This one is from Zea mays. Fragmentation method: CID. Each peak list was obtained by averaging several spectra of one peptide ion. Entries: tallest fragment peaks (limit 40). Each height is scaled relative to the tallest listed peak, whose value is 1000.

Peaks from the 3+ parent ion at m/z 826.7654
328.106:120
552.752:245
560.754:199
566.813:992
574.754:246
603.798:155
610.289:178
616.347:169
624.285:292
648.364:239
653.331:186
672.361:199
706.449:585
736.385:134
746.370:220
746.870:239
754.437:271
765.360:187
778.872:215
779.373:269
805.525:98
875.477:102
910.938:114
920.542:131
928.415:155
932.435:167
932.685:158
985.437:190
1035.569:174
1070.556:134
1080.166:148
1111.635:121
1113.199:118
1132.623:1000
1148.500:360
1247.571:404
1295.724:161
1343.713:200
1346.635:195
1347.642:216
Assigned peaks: y6 = 706.449 | y7 +V = 805.525 | y8 +D = 920.542 | y9 +D = 1035.569 | y10 +P = 1132.623 | y10^2 = 566.813 | y11^2 +V = 616.347 | b7 = 765.360 | b8 +Y = 928.415 | b9 +G = 985.437 | b10 +Y = 1148.500 | b10^2 = 574.754 | b11 +V = 1247.571 | b11^2 = 624.285 | b12 +V = 1346.635 | int. PDD = 328.106 | b12 isotope = 1347.642
Possible identities:
  GEVVGHWYGYVVPDDVPVLLHK (confidence 90%)
Mods: none
Formula: C118H172N28O31
Calculated monoisotopic mass: 2477.2743 Da
Cleavages seen: 10 of 21
Residues the ladder does not order: G1-W7, P17-K22